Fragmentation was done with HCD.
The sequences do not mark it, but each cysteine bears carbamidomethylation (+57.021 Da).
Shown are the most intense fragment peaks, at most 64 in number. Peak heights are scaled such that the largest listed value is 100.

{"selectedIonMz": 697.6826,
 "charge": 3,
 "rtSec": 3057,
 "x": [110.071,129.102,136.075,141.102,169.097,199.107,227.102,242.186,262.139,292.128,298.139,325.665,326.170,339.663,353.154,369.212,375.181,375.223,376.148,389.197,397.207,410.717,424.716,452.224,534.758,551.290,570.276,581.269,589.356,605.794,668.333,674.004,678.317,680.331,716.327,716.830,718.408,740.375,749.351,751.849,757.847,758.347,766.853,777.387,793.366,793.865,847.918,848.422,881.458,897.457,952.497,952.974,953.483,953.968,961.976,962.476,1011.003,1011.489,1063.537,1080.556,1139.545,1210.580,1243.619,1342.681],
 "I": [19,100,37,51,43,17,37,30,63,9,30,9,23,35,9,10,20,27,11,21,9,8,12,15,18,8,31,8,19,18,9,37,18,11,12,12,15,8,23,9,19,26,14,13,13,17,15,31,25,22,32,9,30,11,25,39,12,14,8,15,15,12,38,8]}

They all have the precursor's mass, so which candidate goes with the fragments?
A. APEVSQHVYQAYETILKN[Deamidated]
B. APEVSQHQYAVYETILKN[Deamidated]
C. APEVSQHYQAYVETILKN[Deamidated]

Select A (APEVSQHVYQAYETILKN[Deamidated]). A count of matched b and y ions gives 25 for A, 18 for B and 15 for C.

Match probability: 99%
Annotated peaks:
  110.07 imm(H)
  136.08 imm(Y)
  141.10 a2
  169.10 b2
  199.11 internal PE-CO
  227.10 internal PE
  242.19 internal LK
  262.14 y2
  292.13 internal YQ
  298.14 b3
  326.17 internal PEV
  353.15 internal SQH
  369.21 a4
  375.18 b7++
  375.22 y3
  397.21 b4
  424.72 b8++
  452.22 internal VSQH
  570.28 b10++
  589.36 y5
  605.79 b11++
  674.00 y17+++
  678.32 b12-H2O++
  740.38 y12++
  749.35 b7
  751.85 b13++
  793.37 b14-H2O++
  793.87 b14-NH3++
  847.92 y14++
  848.42 b8
  881.46 y7
  897.46 y15++
  952.50 y8
  952.97 y16-H2O++
  961.98 y16++
  962.48 y16++ isotope
  1011.49 b9
  1063.54 y9-NH3
  1080.56 y9
  1139.55 b10
  1210.58 b11
  1243.62 y10
  1342.68 y11